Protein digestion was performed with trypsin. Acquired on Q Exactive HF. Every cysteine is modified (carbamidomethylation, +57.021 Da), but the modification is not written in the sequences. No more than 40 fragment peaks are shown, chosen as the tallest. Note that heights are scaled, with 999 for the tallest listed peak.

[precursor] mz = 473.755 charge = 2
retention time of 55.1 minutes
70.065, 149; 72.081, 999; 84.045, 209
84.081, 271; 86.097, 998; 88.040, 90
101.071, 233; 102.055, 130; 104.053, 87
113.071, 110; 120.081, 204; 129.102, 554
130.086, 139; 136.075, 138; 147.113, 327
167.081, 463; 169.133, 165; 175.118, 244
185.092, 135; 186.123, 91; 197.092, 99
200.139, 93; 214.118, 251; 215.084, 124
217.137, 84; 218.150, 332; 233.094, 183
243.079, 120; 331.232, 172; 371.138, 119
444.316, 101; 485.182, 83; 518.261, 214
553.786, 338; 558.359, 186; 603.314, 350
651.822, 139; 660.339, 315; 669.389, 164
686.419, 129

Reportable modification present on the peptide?
None.

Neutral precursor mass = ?
Multiplying (m/z − 1.00728) by 2 gives a neutral mass of 945.495 Da.

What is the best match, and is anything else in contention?
EMQNLLAK
Probability: 0.99

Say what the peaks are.
E-H2O immonium (84.045), K-NH3 immonium (84.081), L/I immonium (86.097), Q immonium (101.071), a1+ (102.055), M immonium (104.053), y1-H2O+ (129.102), y1-NH3+ (130.086), y1+ (147.113), y2-H2O+ (200.139), y2+ (218.150), a2+ (233.094), b2-H2O+ (243.079), y3+ (331.232), b3-H2O+ (371.138), y4+ (444.316), b4-H2O+ (485.182), y5+ (558.359), y6-NH3+ (669.389), y6+ (686.419)